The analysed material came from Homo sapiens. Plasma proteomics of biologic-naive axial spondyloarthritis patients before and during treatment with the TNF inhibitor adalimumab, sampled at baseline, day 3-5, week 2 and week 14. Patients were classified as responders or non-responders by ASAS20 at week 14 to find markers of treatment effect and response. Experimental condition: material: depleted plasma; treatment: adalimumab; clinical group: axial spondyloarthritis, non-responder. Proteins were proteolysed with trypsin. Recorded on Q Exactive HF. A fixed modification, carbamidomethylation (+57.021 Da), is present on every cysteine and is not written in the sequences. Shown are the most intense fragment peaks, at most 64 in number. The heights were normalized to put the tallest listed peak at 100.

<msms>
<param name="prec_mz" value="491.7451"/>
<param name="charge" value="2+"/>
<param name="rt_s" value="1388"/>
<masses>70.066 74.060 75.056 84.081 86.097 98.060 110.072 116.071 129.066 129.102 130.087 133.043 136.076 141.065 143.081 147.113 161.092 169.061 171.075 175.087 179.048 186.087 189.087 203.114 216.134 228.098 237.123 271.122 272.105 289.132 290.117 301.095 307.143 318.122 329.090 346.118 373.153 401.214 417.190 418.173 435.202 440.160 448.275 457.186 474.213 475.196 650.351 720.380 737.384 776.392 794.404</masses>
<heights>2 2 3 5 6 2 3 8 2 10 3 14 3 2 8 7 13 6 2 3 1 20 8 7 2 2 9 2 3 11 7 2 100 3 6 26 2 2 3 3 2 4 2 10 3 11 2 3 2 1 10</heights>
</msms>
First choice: STGSW[Oxidation]STLK - 0.75
Explained peaks:
74.060,imm T
84.081,imm K-NH3
86.097,imm L/I
129.102,y1-H2O
130.087,y1-NH3
147.113,y1
161.092,a2
171.075,b2-H2O
189.087,b2
228.098,b3-H2O
448.275,y4
650.351,y5
737.384,y6
776.392,y7-H2O
794.404,y7